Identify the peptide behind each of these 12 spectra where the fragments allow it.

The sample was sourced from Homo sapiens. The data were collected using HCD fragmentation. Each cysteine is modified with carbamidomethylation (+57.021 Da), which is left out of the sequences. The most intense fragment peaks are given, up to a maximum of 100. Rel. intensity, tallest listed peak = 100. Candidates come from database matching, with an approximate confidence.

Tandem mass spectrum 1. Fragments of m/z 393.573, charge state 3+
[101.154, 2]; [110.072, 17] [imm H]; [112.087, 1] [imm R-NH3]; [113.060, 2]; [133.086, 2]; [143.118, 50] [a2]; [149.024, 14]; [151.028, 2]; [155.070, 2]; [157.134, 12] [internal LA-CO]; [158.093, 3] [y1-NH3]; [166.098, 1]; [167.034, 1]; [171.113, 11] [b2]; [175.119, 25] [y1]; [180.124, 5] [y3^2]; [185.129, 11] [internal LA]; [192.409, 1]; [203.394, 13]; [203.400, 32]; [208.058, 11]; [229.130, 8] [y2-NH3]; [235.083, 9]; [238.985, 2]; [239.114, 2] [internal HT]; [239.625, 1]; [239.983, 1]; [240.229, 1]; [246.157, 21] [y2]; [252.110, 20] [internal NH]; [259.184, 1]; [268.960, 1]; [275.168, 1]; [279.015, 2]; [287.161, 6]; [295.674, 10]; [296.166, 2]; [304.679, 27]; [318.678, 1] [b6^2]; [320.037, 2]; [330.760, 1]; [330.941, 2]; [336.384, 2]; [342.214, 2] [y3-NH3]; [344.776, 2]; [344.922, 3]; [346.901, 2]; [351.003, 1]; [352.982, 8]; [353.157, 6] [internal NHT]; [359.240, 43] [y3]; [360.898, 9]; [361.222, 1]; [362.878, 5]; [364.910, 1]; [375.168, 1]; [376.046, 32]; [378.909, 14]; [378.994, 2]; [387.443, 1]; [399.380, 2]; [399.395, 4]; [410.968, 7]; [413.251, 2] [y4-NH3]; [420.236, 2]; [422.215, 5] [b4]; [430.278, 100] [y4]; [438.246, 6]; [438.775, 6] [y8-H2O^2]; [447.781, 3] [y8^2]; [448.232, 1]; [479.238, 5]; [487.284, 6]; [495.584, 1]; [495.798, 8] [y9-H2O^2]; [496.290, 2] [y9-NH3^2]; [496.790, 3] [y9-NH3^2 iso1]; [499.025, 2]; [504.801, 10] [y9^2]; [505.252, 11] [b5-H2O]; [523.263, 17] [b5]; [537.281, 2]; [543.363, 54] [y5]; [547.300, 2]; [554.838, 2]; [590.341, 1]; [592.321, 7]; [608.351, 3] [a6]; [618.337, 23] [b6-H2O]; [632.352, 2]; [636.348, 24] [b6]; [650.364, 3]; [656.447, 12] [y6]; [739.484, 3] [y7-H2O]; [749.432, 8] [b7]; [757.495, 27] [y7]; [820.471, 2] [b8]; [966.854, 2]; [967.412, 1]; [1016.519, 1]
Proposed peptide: AVNHTILALAR
Certainty: secure, 99%
Also possible: none
Cleavages seen: 9 of 10

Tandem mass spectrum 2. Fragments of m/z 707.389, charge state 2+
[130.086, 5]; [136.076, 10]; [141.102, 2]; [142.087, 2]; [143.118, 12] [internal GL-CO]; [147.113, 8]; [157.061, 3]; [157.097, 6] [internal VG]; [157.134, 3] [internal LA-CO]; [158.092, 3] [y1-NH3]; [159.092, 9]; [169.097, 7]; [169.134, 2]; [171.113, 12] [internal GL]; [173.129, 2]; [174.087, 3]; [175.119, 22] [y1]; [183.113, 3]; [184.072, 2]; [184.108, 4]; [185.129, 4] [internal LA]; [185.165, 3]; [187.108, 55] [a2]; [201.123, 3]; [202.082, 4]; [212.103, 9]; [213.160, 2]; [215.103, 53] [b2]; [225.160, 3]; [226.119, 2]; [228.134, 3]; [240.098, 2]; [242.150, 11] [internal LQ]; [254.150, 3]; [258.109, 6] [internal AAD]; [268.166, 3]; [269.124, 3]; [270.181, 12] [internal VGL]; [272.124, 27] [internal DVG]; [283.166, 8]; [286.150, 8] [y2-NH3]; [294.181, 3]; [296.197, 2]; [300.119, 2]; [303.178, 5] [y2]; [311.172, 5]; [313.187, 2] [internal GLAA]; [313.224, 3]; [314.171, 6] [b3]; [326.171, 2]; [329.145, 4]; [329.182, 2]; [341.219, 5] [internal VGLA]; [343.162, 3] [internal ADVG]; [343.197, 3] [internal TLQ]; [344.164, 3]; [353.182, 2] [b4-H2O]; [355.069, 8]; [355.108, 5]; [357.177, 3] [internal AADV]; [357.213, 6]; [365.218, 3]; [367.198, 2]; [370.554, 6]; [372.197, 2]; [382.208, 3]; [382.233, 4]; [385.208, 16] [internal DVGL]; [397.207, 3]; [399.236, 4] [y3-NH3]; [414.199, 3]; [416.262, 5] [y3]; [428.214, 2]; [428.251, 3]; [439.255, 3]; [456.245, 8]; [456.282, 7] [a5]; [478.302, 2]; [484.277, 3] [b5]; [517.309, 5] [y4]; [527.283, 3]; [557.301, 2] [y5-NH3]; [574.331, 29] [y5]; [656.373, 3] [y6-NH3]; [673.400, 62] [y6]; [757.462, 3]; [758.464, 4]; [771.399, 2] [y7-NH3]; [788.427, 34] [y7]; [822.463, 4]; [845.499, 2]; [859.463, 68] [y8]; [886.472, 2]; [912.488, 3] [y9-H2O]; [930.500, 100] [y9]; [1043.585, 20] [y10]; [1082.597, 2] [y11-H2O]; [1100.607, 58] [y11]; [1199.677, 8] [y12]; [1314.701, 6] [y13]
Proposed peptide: VDVGLAADVGTLQR
Certainty: secure, 99%
Also possible: none
Cleavages seen: 13 of 13

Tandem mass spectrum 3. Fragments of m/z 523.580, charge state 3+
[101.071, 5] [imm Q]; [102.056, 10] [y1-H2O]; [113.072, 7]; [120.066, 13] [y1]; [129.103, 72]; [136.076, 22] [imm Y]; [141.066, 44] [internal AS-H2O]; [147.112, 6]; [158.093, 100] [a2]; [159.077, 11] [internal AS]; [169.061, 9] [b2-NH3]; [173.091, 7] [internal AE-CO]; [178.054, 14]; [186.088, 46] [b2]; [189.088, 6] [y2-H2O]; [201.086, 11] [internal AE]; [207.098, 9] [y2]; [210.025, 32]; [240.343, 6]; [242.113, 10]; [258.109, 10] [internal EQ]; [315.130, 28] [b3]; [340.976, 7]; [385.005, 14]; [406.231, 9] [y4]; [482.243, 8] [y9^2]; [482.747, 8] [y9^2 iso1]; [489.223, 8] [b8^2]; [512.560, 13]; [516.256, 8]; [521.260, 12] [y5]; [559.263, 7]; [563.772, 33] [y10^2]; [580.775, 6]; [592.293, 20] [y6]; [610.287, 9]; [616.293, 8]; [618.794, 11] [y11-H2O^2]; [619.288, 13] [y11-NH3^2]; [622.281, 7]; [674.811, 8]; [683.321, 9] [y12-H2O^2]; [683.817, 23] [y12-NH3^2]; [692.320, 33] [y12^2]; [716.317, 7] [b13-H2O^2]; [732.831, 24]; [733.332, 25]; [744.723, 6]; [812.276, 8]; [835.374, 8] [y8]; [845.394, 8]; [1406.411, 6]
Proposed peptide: NAEQYKDQADKAST
Certainty: secure, 99%
Also possible: none
Cleavages seen: 10 of 13

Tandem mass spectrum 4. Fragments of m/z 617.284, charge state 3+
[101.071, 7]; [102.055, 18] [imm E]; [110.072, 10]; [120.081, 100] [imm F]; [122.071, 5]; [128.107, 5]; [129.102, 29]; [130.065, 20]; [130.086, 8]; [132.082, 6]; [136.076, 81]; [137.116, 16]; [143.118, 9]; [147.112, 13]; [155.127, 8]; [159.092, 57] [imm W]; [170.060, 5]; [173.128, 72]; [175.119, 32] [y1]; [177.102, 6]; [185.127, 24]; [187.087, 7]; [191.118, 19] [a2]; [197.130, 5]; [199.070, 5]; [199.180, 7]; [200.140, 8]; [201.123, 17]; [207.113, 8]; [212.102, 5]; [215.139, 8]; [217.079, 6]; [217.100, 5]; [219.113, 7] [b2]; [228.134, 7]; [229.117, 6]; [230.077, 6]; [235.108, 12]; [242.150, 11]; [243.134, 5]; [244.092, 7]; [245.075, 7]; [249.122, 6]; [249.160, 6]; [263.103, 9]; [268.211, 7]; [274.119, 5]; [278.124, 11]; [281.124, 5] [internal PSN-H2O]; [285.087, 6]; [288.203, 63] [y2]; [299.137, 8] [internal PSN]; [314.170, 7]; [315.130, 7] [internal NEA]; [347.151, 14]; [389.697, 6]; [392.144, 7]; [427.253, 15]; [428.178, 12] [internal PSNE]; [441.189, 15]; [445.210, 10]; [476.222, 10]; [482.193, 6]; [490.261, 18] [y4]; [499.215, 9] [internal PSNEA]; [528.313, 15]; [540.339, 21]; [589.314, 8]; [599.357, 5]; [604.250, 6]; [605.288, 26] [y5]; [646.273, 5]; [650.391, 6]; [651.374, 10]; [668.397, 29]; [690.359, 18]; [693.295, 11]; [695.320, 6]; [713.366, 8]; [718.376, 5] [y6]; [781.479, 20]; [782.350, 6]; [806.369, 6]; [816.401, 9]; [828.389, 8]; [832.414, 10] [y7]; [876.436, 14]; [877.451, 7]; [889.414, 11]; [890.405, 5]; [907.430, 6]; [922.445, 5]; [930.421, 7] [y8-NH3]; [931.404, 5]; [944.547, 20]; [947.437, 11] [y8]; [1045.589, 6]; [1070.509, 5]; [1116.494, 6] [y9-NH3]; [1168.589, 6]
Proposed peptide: FAPSNEAWDNLDSDIR
Certainty: secure, 99%
Also possible: none
Cleavages seen: 8 of 15

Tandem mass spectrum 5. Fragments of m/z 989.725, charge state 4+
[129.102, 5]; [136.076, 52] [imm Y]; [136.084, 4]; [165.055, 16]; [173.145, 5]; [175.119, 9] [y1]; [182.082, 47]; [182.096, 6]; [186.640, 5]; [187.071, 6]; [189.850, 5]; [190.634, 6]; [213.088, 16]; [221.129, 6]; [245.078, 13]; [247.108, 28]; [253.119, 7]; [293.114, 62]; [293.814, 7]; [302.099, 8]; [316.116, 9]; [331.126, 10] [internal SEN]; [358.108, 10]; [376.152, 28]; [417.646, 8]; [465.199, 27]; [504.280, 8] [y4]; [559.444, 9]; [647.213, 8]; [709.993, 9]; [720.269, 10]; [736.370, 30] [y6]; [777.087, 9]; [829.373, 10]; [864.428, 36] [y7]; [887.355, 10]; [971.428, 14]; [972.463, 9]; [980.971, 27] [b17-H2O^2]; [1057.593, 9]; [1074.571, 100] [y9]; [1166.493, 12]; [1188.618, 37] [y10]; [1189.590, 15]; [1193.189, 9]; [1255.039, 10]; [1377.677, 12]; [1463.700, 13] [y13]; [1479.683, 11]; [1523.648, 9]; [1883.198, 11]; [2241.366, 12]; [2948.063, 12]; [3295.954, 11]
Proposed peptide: [Acetyl]-EQYAMRAFADALEVIPMALSENSGMNPIQTMTEVR
Certainty: uncertain, 60%
Also possible: other (uncertain, 40%)

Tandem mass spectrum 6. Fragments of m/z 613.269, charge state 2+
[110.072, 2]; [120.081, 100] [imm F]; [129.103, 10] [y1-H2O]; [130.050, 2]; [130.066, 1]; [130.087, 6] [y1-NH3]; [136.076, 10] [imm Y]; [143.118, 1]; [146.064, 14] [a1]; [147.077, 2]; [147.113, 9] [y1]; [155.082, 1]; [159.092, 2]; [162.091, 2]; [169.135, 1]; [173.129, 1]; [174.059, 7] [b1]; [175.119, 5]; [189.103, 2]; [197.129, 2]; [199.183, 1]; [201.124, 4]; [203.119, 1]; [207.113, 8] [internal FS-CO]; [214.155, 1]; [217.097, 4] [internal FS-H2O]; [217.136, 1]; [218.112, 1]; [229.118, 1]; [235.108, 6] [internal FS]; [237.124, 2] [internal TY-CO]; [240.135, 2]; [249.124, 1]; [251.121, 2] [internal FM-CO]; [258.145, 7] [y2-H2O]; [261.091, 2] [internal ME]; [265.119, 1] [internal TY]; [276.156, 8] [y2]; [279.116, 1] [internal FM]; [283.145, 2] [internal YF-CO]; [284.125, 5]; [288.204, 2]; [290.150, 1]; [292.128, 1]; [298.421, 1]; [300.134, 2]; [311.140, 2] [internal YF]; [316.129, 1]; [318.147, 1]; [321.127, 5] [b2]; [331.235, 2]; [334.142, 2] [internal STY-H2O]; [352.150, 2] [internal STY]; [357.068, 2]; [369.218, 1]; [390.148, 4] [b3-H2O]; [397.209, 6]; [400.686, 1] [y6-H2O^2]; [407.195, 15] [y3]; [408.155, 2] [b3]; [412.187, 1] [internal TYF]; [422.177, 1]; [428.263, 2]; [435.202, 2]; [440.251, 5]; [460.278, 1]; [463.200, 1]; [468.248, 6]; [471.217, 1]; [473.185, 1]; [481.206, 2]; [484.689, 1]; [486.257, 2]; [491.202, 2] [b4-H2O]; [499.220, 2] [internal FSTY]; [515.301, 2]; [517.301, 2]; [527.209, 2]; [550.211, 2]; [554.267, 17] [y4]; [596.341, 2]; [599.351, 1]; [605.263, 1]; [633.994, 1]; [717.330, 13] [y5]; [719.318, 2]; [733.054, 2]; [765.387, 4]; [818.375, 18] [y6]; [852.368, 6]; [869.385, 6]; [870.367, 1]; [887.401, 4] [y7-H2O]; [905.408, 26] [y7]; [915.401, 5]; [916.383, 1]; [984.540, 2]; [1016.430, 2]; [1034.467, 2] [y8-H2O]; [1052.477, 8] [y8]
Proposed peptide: [Acetyl]-MFSTYFMEK
Certainty: secure, 99%
Also possible: none
Cleavages seen: 8 of 8

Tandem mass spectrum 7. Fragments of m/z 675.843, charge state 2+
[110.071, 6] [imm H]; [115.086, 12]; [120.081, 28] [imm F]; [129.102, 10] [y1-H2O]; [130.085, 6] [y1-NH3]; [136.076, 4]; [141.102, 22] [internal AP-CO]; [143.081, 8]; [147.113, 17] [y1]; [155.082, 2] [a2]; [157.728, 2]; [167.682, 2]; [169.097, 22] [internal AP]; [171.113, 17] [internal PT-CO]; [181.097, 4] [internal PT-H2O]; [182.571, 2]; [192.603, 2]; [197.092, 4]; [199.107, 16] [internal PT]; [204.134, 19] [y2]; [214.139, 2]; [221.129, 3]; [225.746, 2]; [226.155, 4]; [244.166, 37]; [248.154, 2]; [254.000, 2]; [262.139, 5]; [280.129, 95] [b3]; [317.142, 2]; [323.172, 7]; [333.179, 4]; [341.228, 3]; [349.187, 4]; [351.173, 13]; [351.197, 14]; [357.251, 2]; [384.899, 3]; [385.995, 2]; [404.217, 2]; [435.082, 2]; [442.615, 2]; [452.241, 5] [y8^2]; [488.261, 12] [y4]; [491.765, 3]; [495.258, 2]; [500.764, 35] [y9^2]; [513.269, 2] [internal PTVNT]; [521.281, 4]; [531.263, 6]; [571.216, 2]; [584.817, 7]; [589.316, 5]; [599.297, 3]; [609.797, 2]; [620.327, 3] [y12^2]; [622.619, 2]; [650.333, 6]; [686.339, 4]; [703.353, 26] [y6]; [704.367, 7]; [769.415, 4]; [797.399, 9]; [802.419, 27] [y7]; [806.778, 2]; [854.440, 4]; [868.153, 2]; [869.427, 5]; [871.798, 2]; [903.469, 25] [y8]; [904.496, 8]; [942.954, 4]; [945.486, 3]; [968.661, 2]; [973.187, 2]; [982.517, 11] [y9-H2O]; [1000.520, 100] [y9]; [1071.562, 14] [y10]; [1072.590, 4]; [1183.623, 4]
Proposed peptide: [Gln->pyro-Glu]-QAPAPTVNTHFGK
Certainty: secure, 99%
Also possible: none
Cleavages seen: 9 of 12

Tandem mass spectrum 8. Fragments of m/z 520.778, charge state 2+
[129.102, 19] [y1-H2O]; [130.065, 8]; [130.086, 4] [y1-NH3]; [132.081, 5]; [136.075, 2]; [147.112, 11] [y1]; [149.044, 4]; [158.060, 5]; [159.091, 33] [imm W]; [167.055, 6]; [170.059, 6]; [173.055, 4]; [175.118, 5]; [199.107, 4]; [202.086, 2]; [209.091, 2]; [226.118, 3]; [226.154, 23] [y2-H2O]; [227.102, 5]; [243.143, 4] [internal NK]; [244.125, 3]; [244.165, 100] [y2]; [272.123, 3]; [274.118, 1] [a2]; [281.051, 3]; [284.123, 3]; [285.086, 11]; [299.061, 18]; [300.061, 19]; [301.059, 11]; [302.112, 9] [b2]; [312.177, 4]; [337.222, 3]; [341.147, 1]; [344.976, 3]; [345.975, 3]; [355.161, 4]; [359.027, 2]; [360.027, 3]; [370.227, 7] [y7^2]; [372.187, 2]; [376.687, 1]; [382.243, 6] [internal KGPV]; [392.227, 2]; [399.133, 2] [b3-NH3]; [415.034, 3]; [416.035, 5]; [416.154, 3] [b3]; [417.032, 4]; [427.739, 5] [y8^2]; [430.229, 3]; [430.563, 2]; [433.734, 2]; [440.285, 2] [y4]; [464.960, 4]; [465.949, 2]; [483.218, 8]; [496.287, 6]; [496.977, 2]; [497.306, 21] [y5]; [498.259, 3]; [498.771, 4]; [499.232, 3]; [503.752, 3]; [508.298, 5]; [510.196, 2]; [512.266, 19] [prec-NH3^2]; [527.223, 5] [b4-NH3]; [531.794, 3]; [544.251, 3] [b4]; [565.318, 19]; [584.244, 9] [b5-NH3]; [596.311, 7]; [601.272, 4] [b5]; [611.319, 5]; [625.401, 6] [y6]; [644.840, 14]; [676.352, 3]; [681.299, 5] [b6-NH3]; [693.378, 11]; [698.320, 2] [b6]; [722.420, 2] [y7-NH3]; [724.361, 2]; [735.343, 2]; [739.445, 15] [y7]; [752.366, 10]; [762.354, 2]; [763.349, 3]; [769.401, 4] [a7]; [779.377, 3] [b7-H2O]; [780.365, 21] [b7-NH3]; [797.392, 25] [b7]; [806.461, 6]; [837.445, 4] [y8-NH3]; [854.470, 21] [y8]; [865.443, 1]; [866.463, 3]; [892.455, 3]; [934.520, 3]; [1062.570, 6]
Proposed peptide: WDNKGPVPK
Certainty: secure, 99%
Also possible: none
Cleavages seen: 8 of 8

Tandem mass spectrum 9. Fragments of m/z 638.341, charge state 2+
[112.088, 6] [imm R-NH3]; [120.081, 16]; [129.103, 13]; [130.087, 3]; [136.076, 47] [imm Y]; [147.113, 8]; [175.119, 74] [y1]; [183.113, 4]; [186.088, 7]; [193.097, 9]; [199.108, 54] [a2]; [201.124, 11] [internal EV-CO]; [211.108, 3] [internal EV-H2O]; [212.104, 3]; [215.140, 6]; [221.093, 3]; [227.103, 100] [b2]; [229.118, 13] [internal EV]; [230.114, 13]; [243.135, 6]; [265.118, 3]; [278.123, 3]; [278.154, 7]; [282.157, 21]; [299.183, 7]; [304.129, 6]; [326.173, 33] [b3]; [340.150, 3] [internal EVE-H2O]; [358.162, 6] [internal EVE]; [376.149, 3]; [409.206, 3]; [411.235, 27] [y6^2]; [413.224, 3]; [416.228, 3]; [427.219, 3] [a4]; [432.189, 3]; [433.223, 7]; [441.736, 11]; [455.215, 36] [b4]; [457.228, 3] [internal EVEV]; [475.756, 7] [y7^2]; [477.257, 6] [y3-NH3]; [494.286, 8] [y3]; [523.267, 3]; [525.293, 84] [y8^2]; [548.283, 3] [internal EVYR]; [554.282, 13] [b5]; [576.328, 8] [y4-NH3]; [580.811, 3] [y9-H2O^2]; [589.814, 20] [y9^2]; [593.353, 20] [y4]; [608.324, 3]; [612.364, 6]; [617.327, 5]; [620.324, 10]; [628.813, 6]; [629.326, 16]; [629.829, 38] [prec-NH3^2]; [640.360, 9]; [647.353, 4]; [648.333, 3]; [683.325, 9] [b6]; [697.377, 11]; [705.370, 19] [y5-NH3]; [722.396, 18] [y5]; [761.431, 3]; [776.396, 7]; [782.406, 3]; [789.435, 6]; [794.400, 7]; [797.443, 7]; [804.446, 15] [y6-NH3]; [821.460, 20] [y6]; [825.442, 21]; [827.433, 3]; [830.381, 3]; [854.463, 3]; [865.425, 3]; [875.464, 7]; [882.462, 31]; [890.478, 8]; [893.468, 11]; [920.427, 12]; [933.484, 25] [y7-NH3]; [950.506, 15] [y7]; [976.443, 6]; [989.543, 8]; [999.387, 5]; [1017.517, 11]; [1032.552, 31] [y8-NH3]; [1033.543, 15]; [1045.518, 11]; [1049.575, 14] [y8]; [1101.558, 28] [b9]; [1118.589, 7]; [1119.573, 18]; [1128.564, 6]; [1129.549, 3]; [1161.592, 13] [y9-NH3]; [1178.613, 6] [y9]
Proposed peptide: PEVEVEVYRR
Certainty: secure, 99%
Also possible: none
Cleavages seen: 8 of 9

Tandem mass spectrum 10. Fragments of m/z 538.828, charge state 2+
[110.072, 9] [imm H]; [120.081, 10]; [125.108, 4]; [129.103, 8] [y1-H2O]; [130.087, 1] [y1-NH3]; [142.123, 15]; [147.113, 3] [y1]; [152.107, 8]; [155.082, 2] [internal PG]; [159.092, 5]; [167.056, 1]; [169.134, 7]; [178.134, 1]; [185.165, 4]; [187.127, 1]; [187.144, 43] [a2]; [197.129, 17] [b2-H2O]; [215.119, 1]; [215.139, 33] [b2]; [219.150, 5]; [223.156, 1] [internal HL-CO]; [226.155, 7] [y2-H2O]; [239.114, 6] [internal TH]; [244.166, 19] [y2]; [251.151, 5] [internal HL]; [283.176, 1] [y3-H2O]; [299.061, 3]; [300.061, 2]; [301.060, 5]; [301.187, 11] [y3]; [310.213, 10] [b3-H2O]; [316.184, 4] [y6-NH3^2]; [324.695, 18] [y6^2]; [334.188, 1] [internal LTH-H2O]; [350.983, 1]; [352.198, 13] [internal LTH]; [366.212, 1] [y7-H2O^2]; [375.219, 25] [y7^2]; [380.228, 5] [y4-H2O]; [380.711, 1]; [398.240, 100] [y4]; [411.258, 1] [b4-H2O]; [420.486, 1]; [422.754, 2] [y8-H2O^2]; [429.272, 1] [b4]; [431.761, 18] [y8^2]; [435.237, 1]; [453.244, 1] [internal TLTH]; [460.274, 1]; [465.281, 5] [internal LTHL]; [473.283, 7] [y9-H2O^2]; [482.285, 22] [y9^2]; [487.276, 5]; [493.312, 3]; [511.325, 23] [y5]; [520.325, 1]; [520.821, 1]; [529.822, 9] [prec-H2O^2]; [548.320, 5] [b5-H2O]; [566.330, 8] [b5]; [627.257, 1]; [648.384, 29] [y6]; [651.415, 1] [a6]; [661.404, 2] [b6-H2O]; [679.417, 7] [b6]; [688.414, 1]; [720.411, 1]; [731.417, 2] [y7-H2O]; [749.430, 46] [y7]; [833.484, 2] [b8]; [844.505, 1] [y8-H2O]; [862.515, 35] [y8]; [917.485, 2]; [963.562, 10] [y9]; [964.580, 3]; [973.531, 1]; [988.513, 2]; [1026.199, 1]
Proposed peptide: LTLTHLPGPK
Certainty: secure, 99%
Also possible: none
Cleavages seen: 9 of 9

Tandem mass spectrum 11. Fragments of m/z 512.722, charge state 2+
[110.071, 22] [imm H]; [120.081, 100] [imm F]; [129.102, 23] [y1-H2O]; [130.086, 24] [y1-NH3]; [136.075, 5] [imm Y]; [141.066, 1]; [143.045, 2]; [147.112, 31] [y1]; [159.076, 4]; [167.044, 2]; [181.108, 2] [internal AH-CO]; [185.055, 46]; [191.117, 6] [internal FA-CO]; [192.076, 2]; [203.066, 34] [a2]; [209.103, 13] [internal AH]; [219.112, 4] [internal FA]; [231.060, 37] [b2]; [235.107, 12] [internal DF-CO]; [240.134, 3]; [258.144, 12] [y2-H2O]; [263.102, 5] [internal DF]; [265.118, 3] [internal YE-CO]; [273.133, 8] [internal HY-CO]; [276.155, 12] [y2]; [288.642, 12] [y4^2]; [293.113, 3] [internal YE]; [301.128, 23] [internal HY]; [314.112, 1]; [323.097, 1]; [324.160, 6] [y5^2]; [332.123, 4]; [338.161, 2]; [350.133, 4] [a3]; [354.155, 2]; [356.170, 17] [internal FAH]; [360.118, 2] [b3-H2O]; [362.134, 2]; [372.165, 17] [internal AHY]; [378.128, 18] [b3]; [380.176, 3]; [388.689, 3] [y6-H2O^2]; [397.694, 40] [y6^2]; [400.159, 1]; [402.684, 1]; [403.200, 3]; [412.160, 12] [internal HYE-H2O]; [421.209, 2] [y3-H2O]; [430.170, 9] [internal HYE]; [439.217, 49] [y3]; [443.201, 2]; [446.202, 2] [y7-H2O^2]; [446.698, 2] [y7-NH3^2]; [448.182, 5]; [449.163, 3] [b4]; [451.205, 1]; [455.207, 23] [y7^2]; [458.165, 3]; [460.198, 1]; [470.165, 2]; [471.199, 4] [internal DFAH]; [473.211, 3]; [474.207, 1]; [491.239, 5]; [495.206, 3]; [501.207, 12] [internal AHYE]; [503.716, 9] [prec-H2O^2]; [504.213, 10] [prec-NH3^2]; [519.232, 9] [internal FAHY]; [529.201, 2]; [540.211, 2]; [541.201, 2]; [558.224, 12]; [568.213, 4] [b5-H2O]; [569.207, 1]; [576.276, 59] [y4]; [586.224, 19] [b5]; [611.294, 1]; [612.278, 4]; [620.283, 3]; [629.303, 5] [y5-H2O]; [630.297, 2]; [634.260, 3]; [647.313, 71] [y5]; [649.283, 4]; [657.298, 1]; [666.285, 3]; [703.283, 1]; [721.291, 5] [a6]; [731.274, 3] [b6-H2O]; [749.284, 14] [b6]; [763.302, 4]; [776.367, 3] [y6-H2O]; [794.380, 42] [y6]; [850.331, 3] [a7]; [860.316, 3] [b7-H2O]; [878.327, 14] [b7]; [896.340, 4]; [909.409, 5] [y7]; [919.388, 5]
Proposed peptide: DDFAHYEK
Certainty: secure, 99%
Also possible: none
Cleavages seen: 7 of 7

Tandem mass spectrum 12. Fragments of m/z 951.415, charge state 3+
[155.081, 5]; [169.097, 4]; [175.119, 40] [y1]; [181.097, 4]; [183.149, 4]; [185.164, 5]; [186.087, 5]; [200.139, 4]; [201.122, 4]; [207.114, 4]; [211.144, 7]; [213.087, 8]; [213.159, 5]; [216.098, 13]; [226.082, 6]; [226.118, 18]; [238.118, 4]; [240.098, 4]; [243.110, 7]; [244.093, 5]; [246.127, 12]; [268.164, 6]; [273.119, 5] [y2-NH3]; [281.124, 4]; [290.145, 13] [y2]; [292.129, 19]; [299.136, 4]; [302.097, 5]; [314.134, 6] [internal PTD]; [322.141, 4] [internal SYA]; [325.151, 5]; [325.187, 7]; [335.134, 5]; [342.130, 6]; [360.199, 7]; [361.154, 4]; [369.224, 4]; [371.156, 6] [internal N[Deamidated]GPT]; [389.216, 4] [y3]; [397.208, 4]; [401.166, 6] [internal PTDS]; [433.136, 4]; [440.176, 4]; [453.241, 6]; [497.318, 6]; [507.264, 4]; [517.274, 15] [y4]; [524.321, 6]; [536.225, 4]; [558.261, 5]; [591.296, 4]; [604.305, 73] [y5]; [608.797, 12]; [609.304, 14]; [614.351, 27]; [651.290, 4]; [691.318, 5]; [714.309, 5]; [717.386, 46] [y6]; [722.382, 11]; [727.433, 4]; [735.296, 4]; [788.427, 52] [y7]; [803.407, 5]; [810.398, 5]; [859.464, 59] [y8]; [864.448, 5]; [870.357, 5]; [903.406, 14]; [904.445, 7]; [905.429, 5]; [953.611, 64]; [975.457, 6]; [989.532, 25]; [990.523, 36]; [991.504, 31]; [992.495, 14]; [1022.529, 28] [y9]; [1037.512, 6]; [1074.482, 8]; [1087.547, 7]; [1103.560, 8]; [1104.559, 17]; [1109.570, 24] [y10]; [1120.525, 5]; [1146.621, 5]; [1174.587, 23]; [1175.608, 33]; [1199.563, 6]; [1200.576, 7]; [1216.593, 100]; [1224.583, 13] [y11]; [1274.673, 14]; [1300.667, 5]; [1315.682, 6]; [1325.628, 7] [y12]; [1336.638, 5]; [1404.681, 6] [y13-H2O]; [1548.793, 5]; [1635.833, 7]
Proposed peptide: GVMNGEYYQESN[Deamidated]GPTDSYAAISQVDR
Certainty: uncertain, 40%
Also possible: GVMN[Deamidated]GEYYQESNGPTDSYAAISQVDR (uncertain, 40%); GVMNGEYYQ[Deamidated]ESNGPTDSYAAISQVDR (outside chance, 5%)
Positional isomers that this scan does not fully resolve.